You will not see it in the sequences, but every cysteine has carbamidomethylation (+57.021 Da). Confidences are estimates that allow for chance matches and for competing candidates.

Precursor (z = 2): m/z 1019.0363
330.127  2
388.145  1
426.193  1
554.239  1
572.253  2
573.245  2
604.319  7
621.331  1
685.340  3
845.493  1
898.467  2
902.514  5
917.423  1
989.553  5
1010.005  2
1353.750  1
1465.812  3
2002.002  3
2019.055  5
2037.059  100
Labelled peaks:
m/z 604.319: y6
m/z 845.493: y8
m/z 902.514: y9
m/z 989.553: y10
m/z 1465.812: y14
m/z 572.253: b5
m/z 685.340: b6
m/z 554.239: b5-H2O
m/z 917.423: b8-H2O
m/z 2037.059: precursor
Match: EIAEEISYLSGLKPMTGAK (0.90)
Modifications: none | Elemental formula: C90H149N21O30S | Theoretical neutral mass: 2036.0500 Da | Mass error: +4.0 ppm | Matched intensity: 87% | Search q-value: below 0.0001 | Source protein: DUF2336 domain-containing protein (CCNA_00997, A0A0H3C584) | Protein positions: 277-295 | Species: Caulobacter vibrioides | Measured neutral mass: 2036.058 Da | Residues whose order the peaks leave open: E1-E5, S7-L9, L12-K13, P14-K19

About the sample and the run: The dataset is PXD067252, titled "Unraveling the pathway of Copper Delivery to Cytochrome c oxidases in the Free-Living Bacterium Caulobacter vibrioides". Sample species: Caulobacter vibrioides NA1000. Sample conditions: strain: NA1000; material: whole cells. Digested with trypsin. Instrument = timsTOF Pro.